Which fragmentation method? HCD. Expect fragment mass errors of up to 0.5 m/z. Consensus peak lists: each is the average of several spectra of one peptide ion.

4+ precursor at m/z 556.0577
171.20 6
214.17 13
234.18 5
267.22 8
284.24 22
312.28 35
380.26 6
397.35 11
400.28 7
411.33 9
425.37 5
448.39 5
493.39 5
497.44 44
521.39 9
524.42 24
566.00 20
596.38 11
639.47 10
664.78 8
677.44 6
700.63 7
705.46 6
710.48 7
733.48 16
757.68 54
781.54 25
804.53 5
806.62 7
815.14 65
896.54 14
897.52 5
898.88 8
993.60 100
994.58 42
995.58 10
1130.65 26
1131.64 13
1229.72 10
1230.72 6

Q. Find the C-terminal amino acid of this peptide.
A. Arginine, written R.

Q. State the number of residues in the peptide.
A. The peptide is 22 residues long.

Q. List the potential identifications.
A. LVVLAPDGGAVVHPDAADLVHR
P(correct): 0.99

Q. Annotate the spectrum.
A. 284.24 = a3; 312.28 = y2 or b3; 397.35 = a4; 411.33 = y3; 425.37 = b4; 524.42 = y4; 566.00 = y10++; 639.47 = y5; 700.63 = y13++; 710.48 = y6; 757.68 = y15++; 781.54 = y7; 804.53 = b9-H2O; 815.14 = y16++; 896.54 = y8; 897.52 = y8 isotope; 993.60 = y9; 994.58 = y9 isotope; 1130.65 = y10; 1131.64 = y10 isotope; 1229.72 = y11; 1230.72 = y11 isotope

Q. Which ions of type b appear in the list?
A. b4.

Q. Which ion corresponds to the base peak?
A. m/z: 993.60 | Ion: y9 | Description: the last 9 residues (PDAADLVHR), charge 1+